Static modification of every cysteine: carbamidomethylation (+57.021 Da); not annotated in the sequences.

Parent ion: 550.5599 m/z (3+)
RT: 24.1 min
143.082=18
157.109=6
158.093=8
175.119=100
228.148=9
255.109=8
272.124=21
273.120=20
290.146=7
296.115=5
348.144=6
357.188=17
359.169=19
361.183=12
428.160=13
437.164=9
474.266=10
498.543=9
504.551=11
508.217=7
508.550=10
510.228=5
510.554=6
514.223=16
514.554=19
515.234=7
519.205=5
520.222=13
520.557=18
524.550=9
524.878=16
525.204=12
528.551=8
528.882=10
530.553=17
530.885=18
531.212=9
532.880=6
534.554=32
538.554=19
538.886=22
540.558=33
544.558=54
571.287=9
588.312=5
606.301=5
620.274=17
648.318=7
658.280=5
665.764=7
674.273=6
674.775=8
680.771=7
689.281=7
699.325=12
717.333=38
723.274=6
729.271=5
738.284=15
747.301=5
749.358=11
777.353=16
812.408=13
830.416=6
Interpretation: no reliable match

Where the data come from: This one is from Homo sapiens. The study quantifies dehydroalanine and dehydrobutyrine modifications on human lens proteins as a function of donor age and age-related nuclear cataract. Lenses from donors of different age groups, with or without cataract, were dissected into regions and fractionated by solubility before label-free proteomics. Experimental condition: material: lens fiber cells; extract: urea-insoluble fraction. Enzyme used for proteolysis: trypsin. Recorded with HCD fragmentation (instrument: Q Exactive).